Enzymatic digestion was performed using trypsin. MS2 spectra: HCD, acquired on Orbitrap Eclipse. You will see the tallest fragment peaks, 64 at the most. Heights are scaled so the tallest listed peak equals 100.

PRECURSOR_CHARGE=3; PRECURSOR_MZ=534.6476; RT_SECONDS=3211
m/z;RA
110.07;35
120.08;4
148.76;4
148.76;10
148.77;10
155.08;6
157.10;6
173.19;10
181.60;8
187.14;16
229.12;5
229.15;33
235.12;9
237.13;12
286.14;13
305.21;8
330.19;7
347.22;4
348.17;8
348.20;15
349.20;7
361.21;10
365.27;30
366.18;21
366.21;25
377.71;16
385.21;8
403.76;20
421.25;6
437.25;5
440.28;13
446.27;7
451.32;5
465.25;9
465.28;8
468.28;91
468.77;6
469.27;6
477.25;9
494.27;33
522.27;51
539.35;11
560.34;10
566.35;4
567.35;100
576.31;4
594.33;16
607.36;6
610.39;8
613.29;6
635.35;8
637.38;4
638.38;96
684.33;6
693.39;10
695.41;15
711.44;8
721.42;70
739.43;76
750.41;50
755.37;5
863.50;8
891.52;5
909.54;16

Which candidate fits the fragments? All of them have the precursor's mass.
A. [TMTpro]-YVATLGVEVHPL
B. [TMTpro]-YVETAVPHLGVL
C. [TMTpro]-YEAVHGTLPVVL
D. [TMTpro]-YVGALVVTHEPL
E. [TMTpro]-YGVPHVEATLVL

Answer: A
b and y ions that find a matching peak: 12 for A, 2 for B, 1 for C, 4 for D and 2 for E.

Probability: 99%
Ion assignments: {"110.07": "Imm-H", "157.10": "int GV", "229.12": "int VE", "229.15": "y2", "235.12": "int HP", "237.13": "int VH", "286.14": "int GVE", "305.21": "intact tag", "348.17": "int EVH-H2O", "348.20": "y3-H2O", "366.18": "int EVH", "366.21": "y3", "385.21": "int GVEV", "440.28": "a1", "465.25": "int VEVH", "465.28": "y4", "468.28": "b1", "539.35": "a2", "567.35": "b2", "576.31": "y5-H2O", "594.33": "y5", "610.39": "a3", "638.38": "b3", "693.39": "y6", "711.44": "a4", "721.42": "b4-H2O", "739.43": "b4", "750.41": "y7", "863.50": "y8", "891.52": "b6-H2O", "909.54": "b6"}